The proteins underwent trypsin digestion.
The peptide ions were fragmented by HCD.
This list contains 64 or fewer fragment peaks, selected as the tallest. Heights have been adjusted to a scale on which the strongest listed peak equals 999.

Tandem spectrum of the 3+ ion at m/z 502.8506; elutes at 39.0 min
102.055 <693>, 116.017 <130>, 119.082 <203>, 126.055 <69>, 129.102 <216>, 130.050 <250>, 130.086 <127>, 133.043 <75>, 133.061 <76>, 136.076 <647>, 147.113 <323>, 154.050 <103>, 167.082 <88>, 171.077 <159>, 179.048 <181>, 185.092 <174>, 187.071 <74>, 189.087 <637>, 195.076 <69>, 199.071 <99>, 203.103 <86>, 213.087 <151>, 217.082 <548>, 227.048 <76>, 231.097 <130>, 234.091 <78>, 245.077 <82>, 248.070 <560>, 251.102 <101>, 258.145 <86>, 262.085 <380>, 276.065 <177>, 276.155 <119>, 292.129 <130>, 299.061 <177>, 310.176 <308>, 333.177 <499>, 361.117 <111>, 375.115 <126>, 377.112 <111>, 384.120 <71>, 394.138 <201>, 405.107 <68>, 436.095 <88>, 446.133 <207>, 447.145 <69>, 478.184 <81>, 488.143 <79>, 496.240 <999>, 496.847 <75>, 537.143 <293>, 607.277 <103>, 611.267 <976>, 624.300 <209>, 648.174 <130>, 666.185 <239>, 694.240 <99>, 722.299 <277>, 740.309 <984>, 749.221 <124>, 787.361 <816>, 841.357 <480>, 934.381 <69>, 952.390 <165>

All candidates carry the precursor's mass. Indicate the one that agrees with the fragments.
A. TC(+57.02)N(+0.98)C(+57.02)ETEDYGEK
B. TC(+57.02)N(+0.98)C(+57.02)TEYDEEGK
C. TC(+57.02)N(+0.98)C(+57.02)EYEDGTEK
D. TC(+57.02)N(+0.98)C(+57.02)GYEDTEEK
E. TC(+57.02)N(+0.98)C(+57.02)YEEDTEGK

Option A, TC(+57.02)N(+0.98)C(+57.02)ETEDYGEK.

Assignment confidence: 99%
Annotated peaks: E immonium (102.055); y1-H2O (129.102); y1-NH3 (130.086); C(cam) immonium (133.043); Y immonium (136.076); y1 (147.113); internal GE (187.071); internal ET-CO (203.103); internal ET-H2O (213.087); internal ED-CO (217.082); internal ET (231.097); a2 (234.091); internal ED (245.077); internal C(+57.02)N(+0.98)-CO (248.070); y2-H2O (258.145); b2 (262.085); internal C(+57.02)N(+0.98) (276.065); y2 (276.155); y3 (333.177); b3 (377.112); internal N(+0.98)C(+57.02)E (405.107); internal C(+57.02)N(+0.98)C(+57.02) (436.095); y4 (496.240); prec-H2O^3+ (496.847); b4 (537.143); y5 (611.267); b5-H2O (648.174); b5 (666.185); y11-H2O^2+ (694.240); y6-H2O (722.299); y6 (740.309); b6-H2O (749.221); y7 (841.357); y8-H2O (952.390)